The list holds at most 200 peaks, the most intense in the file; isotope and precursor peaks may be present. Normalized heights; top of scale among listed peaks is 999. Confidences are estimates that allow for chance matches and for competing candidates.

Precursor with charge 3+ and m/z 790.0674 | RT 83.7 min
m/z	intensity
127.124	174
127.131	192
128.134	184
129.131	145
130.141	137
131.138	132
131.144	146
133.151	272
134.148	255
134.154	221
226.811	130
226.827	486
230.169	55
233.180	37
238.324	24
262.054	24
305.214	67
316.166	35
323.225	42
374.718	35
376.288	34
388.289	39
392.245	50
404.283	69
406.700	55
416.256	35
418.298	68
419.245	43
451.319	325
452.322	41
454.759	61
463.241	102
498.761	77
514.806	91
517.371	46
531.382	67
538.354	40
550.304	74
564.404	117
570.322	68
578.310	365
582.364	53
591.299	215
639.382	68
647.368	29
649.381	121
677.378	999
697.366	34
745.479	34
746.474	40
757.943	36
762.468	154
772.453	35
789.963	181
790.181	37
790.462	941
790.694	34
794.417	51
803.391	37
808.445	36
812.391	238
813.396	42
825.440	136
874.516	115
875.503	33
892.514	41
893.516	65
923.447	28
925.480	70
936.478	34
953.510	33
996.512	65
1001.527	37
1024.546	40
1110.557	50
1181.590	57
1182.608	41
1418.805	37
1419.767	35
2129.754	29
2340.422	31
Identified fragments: 451.319: y(1) +K(tmtpro) | 582.364: y(2) +M | 639.382: y(3) +G | 825.440: y(5) +GE | 953.510: y(6) +Q | 1024.546: y(7) +A | 550.304: b(2) +(tmtpro)-NM | 697.366: b(3) +F | 812.391: b(4) +D | 925.480: b(5) +L | 996.512: b(6) +A | 1110.557: b(7) +N | 1181.590: b(8) +A | 936.478: y(6)-NH3 | 305.214: whole tag | 127.124: tag reporter | 127.131: tag reporter | 128.134: tag reporter | 129.131: tag reporter | 130.141: tag reporter | 131.138: tag reporter | 131.144: tag reporter | 133.151: tag reporter | 134.148: tag reporter | 134.154: tag reporter | 452.322: y(1) isotope | 813.396: b(4) isotope
Candidate: (tmtpro)-NMFDLANAYAQGEGMK(tmtpro) (near certain)
Mods: a TMTpro tag on the N-terminus and a TMTpro tag on K16 | Chemical formula: C91[13C]14H164N22[15N]4O31S2 | Backbone bonds with an ion: 13 of 15 | Order taken from the database: N1-M2, G12-E13

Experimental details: Protein digestion was performed with trypsin. Source instrument: Orbitrap Fusion Lumos.